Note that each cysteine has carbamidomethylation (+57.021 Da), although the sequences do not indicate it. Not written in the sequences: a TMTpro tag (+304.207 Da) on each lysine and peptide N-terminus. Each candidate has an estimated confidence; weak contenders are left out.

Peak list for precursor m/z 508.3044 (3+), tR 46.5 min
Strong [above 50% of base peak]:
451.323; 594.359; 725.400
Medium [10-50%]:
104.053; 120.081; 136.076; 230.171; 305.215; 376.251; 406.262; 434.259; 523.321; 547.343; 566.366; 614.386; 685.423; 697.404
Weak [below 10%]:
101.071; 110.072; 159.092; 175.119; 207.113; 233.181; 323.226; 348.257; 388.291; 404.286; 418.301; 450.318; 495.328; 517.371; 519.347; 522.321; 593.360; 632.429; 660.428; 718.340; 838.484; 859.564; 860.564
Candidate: AFAMIAYK [0.99]
Monoisotopic mass: 1521.8875 Da | Precursor mass error: +2.6 ppm | Share of listed intensity explained: 71% | Bonds covered: 7 of 7 | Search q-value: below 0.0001 | Source protein: Poly(rC)-binding protein 3 (Pcbp3, P57722) | Location: 103-110 | Order taken from the database: none
Ions assigned: [(104.053, "imm M"), (120.081, "imm F"), (136.076, "imm Y"), (305.215, "whole tag"), (348.257, "a1"), (376.251, "b1"), (451.323, "y1"), (495.328, "a2"), (523.321, "b2"), (566.366, "a3"), (594.359, "b3"), (614.386, "y2"), (685.423, "y3"), (697.404, "a4"), (725.400, "b4"), (838.484, "b5")]

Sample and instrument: The sample is from Mus musculus. Experimental condition: material: medial prefrontal cortex. The peptides come from proteins digested with trypsin. Source instrument: Orbitrap Fusion Lumos.